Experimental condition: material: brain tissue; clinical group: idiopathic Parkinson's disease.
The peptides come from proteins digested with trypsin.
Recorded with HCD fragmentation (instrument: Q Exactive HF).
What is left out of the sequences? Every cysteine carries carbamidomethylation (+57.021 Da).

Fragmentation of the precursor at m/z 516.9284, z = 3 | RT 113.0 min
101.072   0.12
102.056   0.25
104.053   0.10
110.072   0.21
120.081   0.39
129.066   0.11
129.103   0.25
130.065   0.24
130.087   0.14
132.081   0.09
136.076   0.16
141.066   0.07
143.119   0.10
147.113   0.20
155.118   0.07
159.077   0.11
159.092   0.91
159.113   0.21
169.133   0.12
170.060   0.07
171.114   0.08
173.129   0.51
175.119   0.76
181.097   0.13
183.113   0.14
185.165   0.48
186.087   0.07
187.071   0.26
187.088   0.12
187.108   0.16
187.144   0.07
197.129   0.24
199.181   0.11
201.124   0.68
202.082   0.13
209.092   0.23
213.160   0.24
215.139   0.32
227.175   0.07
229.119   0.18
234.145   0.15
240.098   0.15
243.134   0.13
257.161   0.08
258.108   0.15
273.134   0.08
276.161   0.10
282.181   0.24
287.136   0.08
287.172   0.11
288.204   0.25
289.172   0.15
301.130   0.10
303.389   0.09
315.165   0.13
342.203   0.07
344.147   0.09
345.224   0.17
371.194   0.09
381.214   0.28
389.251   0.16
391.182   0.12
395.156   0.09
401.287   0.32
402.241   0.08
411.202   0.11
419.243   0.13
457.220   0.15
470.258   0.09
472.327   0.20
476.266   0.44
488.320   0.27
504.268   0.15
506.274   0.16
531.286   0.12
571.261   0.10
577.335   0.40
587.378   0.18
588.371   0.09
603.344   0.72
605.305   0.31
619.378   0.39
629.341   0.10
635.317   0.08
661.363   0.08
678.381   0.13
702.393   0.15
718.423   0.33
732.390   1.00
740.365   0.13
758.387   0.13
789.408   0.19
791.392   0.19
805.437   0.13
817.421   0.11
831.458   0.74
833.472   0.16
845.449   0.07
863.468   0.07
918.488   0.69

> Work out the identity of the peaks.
[(159.092, "immonium W"), (175.119, "y1"), (476.266, "y4"), (605.305, "y5"), (102.056, "immonium E"), (791.392, "y6"), (345.224, "y3"), (758.387, "b6"), (101.072, "immonium Q"), (104.053, "immonium M"), (629.341, "b5"), (257.161, "b2")]

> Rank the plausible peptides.
1. KQQMLEWEMAVR, probability 0.99
Another precursor seems to contribute: HYGVNCDDWLLR, 3+, precursor 516.57. Ions: y2 288.204, b2 301.130, y3 401.287, b4 457.220, b5 571.261, y5 702.393, y6 817.421